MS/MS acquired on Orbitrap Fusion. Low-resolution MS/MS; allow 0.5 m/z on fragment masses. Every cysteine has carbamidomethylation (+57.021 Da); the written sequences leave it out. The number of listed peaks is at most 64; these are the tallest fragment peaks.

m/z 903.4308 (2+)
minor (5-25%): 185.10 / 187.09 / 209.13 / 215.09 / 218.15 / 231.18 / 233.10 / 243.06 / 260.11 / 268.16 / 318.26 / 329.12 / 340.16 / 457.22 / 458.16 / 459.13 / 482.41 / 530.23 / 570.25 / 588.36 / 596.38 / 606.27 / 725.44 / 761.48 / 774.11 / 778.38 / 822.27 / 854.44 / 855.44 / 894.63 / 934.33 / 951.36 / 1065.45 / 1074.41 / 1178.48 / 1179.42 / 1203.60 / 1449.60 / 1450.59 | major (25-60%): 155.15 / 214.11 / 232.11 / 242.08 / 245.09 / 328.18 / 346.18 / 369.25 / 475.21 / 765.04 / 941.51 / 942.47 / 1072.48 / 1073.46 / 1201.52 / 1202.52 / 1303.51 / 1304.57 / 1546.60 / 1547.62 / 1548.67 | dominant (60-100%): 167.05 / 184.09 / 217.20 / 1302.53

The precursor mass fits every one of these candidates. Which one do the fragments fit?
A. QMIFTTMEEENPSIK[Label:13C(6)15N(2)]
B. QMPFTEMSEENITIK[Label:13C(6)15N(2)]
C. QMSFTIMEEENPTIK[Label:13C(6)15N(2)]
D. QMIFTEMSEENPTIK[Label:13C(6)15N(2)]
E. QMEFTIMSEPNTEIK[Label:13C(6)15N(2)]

Result: B, QMPFTEMSEENITIK[Label:13C(6)15N(2)]. Matches (b and y ions) = 5 for A, 15 for B, 7 for C, 6 for D and 5 for E.

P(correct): 0.99
Marked peaks:
- 155.15: y1
- 232.11: a2
- 242.08: b2-H2O
- 260.11: b2
- 268.16: y2
- 340.16: b3-NH3
- 369.25: y3
- 482.41: y4
- 588.36: b5-NH3
- 596.38: y5
- 725.44: y6
- 765.04: y13-H2O 2+
- 774.11: y13 2+
- 854.44: y7
- 855.44: y7 13C
- 894.63: precursor-H2O 2+
- 934.33: b8-H2O
- 941.51: y8
- 942.47: y8 13C
- 1072.48: y9
- 1073.46: y9 13C
- 1201.52: y10
- 1202.52: y10 13C
- 1302.53: y11
- 1303.51: y11 13C
- 1449.60: y12
- 1450.59: y12 13C
- 1546.60: y13